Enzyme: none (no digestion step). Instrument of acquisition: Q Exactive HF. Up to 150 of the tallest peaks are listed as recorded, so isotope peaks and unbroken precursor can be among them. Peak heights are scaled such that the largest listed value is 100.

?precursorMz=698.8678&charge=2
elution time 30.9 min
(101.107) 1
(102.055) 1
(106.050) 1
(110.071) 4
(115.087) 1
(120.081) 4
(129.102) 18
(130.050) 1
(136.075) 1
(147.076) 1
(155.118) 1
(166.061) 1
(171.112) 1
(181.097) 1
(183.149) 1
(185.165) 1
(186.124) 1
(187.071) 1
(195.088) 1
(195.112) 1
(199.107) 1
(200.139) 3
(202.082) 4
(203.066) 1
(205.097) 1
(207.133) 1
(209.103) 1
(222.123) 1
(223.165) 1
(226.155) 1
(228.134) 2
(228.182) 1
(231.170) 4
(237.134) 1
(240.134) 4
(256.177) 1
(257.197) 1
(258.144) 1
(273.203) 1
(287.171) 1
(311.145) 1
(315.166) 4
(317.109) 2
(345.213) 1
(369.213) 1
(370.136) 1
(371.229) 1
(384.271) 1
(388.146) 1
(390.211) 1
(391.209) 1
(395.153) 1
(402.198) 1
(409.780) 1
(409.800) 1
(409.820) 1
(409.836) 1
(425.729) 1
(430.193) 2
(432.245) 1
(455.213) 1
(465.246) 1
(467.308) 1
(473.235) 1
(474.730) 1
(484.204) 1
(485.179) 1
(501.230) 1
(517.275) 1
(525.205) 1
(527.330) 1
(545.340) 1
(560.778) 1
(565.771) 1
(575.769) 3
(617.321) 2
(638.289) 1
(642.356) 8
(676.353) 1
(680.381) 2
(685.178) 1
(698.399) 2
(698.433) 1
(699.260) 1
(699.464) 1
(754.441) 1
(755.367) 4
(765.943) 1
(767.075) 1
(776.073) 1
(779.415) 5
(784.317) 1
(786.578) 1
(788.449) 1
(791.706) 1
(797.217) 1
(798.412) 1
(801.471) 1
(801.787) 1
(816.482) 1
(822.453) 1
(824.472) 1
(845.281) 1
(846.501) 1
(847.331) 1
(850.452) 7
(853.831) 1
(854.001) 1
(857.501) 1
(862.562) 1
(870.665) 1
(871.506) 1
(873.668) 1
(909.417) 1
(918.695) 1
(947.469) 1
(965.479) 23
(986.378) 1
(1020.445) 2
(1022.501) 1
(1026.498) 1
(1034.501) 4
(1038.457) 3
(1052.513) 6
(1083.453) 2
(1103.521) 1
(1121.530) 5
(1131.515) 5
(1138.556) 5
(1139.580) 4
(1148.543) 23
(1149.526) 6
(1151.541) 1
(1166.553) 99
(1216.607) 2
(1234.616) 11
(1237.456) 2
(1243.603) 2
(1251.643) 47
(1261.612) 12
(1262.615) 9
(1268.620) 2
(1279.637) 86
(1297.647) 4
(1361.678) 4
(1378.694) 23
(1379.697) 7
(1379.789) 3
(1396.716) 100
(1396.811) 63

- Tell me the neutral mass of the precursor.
  Take the m/z, subtract 1.00728, multiply what remains by 2, and you get 1395.721 Da.

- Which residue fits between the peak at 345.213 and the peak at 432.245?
  Here the gap is 87.032, a match for serine (S) with its residue mass of 87.032.

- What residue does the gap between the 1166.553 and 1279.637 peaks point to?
  The two peaks differ by 113.084; this matches leucine or isoleucine (L/I), residue mass 113.084.

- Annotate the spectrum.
  231.170 is y(2)+ +IV, 345.213 is y(3)+ +N, 432.245 is y(4)+ +S, 755.367 is y(7)+ +HAD, 1026.498 is y(9)+ +RD, 1139.580 is y(10)+ +L, 1268.620 is y(11)+ +E, 258.144 is b(2)+ +KE, 371.229 is b(3)+ +L, 527.330 is b(4)+ +R, 642.356 is b(5)+ +D, 779.415 is b(6)+ +H, 390.211 is b(6)++, 850.452 is b(7)+ +A, 425.729 is b(7)++, 965.479 is b(8)+ +D, 1052.513 is b(9)+ +S, 1166.553 is b(10)+ +N, 1279.637 is b(11)+ +I, 240.134 is b(2)-H2O+, 947.469 is b(8)-H2O+, 474.730 is b(8)-NH3++, 1034.501 is b(9)-H2O+, 1148.543 is b(10)-H2O+, 1149.526 is b(10)-NH3+, 101.107 is a(1)+, 822.453 is a(7)+, 1138.556 is a(10)+, 1251.643 is a(11)+, 1396.716 is parent+, 187.071 is internal AD, 200.139 is internal NI-CO, 202.082 is internal SN, 203.066 is internal DS, 209.103 is internal HA, 228.134 is internal NI, 315.166 is internal SNI, 317.109 is internal DSN, 388.146 is internal ADSN, 430.193 is internal DSNI, 102.055 is imm. E, 110.071 is imm. H

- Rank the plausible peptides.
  {"KELRDHADSNIV": "90%"}

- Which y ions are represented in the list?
  y2, y3, y4, y7, y9, y10 and y11.

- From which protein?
  Ras-related protein Rab-11B (RAB11B, Q15907, Homo sapiens), residues 107 to 118 (other genes whose proteins hold it: 1).

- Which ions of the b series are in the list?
  b2, b3, b4, b5, b6, b7, b8, b9, b10 and b11.